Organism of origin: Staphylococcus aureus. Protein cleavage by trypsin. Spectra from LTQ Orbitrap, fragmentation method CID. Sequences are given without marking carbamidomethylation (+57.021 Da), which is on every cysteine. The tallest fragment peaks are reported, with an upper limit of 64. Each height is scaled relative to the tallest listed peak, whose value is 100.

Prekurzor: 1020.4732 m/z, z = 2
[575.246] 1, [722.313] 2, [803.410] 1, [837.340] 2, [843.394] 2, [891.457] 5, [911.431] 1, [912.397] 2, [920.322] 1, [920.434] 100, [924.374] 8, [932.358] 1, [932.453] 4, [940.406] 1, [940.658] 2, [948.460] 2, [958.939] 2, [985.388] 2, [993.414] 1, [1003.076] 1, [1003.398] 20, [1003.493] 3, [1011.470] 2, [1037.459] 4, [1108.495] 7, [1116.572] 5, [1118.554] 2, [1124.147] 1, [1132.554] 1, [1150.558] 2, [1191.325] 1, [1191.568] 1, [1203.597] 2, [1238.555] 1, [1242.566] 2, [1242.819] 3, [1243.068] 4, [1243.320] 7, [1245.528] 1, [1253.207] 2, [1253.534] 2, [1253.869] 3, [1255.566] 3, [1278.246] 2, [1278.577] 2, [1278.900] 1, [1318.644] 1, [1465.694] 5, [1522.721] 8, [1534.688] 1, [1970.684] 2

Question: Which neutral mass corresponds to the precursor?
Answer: Applying (m/z − 1.00728) × 2 yields 2038.932 Da.

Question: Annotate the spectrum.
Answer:
  575.246 b6
  722.313 y6
  837.340 y7
  843.394 y15²⁺
  911.431 y17-H2O²⁺
  920.434 y17²⁺
  924.374 y8
  932.453 b9
  1003.493 b10
  1011.470 parent-H2O²⁺
  1037.459 y9
  1108.495 y10
  1116.572 b11
  1203.597 b12
  1255.566 y11
  1318.644 b13
  1465.694 y13
  1522.721 y14

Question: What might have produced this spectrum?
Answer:
  AEPGYGPLFAISDSEAEMR [confident]